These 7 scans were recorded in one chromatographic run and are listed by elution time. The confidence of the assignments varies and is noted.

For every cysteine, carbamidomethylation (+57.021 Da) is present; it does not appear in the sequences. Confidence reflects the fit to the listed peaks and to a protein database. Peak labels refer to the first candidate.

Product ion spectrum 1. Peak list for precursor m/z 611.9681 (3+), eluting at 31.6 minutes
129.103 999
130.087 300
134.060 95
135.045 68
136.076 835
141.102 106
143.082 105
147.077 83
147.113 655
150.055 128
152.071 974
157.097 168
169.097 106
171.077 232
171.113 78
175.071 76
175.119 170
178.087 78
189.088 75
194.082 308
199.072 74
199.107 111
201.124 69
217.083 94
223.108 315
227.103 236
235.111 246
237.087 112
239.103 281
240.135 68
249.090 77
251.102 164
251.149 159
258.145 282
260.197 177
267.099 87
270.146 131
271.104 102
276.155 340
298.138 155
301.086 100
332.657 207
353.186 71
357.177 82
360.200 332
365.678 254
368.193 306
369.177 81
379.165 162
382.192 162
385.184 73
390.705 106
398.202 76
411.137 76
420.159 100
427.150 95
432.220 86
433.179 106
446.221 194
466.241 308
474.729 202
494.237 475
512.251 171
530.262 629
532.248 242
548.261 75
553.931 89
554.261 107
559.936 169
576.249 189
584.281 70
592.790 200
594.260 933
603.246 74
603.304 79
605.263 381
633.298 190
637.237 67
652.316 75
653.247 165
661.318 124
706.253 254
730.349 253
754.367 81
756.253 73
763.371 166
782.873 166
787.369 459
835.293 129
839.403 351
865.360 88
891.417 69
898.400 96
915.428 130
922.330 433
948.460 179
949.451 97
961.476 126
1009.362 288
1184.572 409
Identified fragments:
175.119 → y1
360.200 → y3
532.248 → y5
633.298 → y6
730.349 → y7
365.678 → y7++
787.369 → y8
915.428 → y9
1184.572 → y12
592.790 → y12++
661.318 → y13++
754.367 → y15++
782.873 → y16++
839.403 → y17++
559.936 → y17+++
157.097 → b2
270.146 → b3
763.371 → b8
382.192 → b8++
385.184 → y8-H2O++
898.400 → y9-NH3
584.281 → y12-NH3++
652.316 → y13-H2O++
129.103 → a2
357.177 → internal VP[+15.9949]GS
398.202 → internal P[+15.9949]GVQ
494.237 → internal P[+15.9949]GSVH
Best hit: GVP[+15.9949]GSVHP[+15.9949]GVQGPTGDQGR
Est. probability: 0.75
Also possible: n/a

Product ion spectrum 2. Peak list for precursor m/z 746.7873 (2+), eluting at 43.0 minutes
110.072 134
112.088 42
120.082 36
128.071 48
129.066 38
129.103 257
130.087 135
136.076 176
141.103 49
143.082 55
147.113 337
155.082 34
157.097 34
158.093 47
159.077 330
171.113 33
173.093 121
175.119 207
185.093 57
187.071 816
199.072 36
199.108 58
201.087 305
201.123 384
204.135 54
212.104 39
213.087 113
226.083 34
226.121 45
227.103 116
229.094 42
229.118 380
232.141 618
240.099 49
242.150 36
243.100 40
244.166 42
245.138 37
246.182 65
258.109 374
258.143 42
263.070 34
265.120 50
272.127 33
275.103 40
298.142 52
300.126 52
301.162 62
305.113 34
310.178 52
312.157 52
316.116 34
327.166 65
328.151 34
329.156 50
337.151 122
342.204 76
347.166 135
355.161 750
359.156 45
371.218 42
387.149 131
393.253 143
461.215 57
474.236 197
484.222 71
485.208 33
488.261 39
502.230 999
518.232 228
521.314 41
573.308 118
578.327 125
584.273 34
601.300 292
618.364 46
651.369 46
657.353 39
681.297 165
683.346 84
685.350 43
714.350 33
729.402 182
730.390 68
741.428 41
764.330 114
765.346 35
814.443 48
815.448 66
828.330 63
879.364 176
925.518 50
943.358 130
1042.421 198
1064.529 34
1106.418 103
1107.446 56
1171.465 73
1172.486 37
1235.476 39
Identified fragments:
175.119 → y1
232.141 → y2
347.166 → y3
461.215 → y4
518.232 → y5
681.297 → y6
828.330 → y7
943.358 → y8
1106.418 → y9
1235.476 → y10
187.071 → b2
258.109 → b3
387.149 → b4
158.093 → y1-NH3
329.156 → y3-H2O
764.330 → y7-CH4SO
879.364 → y8-CH4SO
1042.421 → y9-CH4SO
1171.465 → y10-CH4SO
240.099 → b3-H2O
159.077 → a2
359.156 → a4
112.088 → imm R-NH3
136.076 → imm Y
Best hit: DAAEYDM[+15.9949]YGNN[+0.9840]GR
Est. probability: 0.98
Also possible: n/a

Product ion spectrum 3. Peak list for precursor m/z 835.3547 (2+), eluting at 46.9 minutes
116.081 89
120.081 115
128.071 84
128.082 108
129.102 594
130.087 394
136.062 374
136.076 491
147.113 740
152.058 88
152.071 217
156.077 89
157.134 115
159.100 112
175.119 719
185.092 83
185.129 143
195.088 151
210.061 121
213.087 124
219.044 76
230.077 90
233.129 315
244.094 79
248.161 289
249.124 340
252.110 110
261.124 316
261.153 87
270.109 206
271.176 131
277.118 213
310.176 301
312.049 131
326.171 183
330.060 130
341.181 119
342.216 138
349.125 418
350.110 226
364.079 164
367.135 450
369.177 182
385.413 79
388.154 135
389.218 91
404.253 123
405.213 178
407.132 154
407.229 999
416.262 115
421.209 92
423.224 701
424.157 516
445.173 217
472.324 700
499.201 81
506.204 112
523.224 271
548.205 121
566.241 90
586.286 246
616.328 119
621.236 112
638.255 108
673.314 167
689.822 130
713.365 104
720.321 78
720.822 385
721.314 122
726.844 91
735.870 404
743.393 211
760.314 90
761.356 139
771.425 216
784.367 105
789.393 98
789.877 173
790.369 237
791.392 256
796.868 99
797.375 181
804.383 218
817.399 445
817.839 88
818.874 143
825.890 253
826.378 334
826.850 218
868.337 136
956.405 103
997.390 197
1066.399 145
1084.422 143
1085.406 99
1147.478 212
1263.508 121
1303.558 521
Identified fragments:
147.113 → y1
310.176 → y2
423.224 → y3
586.286 → y4
673.314 → y5
1147.478 → y9
1303.558 → y11
720.822 → y12++
230.077 → b2
367.135 → b3
424.157 → b4
523.224 → b5
638.255 → b6
868.337 → b8
997.390 → b9
499.201 → b9++
1084.422 → b10
129.102 → y1-H2O
130.087 → y1-NH3
405.213 → y3-H2O
349.125 → b3-H2O
350.110 → b3-NH3
407.132 → b4-NH3
506.204 → b5-NH3
621.236 → b6-NH3
1066.399 → b10-H2O
826.850 → prec-NH3++
136.076 → imm Y
Best hit: DNHGVDTEESYP[+15.9949]YK
Est. probability: 0.70
Also possible: n/a

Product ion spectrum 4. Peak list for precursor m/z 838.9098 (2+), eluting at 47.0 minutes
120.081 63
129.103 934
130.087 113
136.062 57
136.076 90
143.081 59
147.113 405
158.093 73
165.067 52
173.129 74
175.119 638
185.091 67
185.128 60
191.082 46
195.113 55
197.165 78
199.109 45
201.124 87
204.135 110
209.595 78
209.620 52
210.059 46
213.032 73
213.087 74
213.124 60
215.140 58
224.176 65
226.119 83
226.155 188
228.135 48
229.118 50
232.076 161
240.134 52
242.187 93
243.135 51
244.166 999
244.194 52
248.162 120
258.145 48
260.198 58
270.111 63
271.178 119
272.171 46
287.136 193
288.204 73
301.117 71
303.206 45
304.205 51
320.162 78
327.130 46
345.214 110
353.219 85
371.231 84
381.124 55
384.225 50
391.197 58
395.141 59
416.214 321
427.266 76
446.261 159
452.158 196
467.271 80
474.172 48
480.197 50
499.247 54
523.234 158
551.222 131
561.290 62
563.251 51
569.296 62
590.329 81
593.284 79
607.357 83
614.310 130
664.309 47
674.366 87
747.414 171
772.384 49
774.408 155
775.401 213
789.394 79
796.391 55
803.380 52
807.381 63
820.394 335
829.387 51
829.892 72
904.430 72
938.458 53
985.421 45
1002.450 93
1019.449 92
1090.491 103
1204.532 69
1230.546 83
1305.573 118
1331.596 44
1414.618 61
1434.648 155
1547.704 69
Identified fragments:
147.113 → y1
244.166 → y2
345.214 → y3
446.261 → y4
561.290 → y5
674.366 → y6
789.394 → y7
904.430 → y8
1019.449 → y9
1090.491 → y10
1204.532 → y11
1305.573 → y12
1547.704 → y14
242.187 → b2
371.231 → b3
772.384 → b7
1002.450 → b9
1230.546 → b11
1331.596 → b12
129.103 → y1-H2O
130.087 → y1-NH3
226.155 → y2-H2O
224.176 → b2-H2O
353.219 → b3-H2O
569.296 → b5-NH3
985.421 → b9-NH3
1414.618 → b13-H2O
829.387 → prec-H2O++
829.892 → prec-NH3++
287.136 → internal TNA
301.117 → internal NAD
Best hit: KLETNADDDLDTTPK as its M+1 isotope
Est. probability: 0.99
Also possible: n/a

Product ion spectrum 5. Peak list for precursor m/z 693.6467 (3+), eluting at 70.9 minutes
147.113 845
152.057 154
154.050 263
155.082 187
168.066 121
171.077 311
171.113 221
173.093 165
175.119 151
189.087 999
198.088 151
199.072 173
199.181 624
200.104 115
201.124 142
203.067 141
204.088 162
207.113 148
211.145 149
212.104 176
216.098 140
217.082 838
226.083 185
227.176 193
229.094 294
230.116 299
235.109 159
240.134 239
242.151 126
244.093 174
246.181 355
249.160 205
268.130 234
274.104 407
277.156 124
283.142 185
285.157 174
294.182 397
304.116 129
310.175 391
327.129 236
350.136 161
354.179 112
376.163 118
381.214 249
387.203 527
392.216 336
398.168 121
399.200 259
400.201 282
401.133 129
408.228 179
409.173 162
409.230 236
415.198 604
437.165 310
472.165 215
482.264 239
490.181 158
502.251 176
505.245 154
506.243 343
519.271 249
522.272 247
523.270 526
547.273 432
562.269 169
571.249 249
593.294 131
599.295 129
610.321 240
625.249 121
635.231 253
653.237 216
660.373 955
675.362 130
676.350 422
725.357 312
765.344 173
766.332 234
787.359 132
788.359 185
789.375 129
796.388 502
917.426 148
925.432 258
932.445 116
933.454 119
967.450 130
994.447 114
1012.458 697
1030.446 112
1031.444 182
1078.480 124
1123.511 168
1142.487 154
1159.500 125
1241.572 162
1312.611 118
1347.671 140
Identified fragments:
147.113 → y1
310.175 → y2
381.214 → y3
482.264 → y4
610.321 → y5
725.357 → y6
796.388 → y7
925.432 → y8
1012.458 → y9
1241.572 → y11
1312.611 → y12
217.082 → b2
304.116 → b3
490.181 → b5
653.237 → b6
766.332 → b7
593.294 → y5-NH3
354.179 → y6-H2O++
994.447 → y9-H2O
1123.511 → y10-NH3
199.072 → b2-H2O
401.133 → b4-H2O
472.165 → b5-H2O
635.231 → b6-H2O
189.087 → a2
625.249 → a6
274.104 → internal SDA
350.136 → internal DAY
Best hit: SESDAYIATQSEADQTAYK as its M+1 isotope
Est. probability: 0.99
Also possible: n/a

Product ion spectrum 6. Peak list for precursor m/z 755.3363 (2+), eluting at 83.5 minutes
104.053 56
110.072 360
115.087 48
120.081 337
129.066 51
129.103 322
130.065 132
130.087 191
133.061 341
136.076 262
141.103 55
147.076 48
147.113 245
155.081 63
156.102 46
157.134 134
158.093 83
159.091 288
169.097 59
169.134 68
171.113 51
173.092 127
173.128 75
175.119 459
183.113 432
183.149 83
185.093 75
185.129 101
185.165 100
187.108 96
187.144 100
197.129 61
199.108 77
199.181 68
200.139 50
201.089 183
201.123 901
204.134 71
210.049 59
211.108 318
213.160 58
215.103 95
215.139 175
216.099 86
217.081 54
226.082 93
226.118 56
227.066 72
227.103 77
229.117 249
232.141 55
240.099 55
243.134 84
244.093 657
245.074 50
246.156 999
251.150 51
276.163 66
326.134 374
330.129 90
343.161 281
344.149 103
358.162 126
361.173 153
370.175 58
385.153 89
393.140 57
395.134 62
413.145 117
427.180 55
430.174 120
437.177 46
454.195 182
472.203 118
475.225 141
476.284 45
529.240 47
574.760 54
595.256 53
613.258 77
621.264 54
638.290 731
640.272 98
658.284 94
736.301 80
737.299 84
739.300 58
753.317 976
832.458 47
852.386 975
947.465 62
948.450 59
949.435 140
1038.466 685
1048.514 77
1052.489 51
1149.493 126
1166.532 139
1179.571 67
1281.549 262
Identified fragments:
175.119 → y1
246.156 → y2
475.225 → y4
638.290 → y5
753.317 → y6
852.386 → y7
1038.466 → y8
1166.532 → y9
1281.549 → y10
229.117 → b2
344.149 → b3
472.203 → b4
658.284 → b5
1149.493 → b9
158.093 → y1-NH3
621.264 → y5-NH3
574.760 → y9-H2O++
211.108 → b2-H2O
326.134 → b3-H2O
454.195 → b4-H2O
640.272 → b5-H2O
201.123 → a2
187.108 → internal VD-CO
215.103 → internal VD
216.099 → internal DQ-CO
244.093 → internal DQ
343.161 → internal VDQ
393.140 → internal DYN
430.174 → internal DQW
529.240 → internal VDQW
136.076 → imm Y
159.091 → imm W
Best hit: EVDQWVDYNN[+0.9840]AR
Est. probability: 0.70
Also possible: EVDQWVDYN[+0.9840]NAR 0.25
The peaks do not settle the modification site.

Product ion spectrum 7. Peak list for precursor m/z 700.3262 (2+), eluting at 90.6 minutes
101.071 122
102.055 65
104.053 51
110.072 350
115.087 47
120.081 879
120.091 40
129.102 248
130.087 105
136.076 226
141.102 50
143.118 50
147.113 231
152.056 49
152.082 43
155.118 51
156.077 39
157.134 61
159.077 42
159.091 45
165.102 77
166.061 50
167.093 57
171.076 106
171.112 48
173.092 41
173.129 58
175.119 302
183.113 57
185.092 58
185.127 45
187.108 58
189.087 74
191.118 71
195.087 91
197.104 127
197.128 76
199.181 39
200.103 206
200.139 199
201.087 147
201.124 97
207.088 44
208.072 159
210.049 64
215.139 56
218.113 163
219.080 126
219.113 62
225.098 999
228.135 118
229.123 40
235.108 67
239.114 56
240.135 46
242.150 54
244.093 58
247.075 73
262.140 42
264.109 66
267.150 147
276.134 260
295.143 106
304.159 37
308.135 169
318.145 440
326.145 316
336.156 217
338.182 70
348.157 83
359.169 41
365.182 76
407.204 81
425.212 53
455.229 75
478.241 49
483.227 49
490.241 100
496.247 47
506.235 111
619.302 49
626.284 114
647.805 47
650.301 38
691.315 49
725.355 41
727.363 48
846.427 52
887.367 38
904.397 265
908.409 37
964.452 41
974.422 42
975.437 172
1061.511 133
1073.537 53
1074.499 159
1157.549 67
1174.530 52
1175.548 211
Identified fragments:
175.119 → y1
304.159 → y2
506.235 → y3
904.397 → y6
975.437 → y7
1074.499 → y8
1175.548 → y9
225.098 → b2
326.145 → b3
425.212 → b4
496.247 → b5
887.367 → y6-NH3
647.805 → y10-H2O++
207.088 → b2-H2O
308.135 → b3-H2O
407.204 → b4-H2O
478.241 → b5-H2O
197.104 → a2
691.315 → prec-H2O++
338.182 → internal HTV
102.055 → imm E
110.072 → imm H
159.091 → imm W
Best hit: SHTVAPWDW[+15.9949]ER
Est. probability: 0.35
Also possible: SHTVAPW[+15.9949]DWER 0.30; SHTVAP[+15.9949]WDWER 0.10
The peaks do not settle the modification site.

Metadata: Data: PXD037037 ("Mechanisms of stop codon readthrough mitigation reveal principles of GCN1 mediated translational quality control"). Organisms in this study: Caenorhabditis elegans and Homo sapiens. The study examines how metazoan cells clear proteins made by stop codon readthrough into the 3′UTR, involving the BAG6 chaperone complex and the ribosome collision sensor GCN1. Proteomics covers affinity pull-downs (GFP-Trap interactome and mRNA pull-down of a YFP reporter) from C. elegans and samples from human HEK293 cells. Proteolysis was carried out with trypsin. Tandem mass spectra were obtained on Q Exactive HF by means of HCD fragmentation.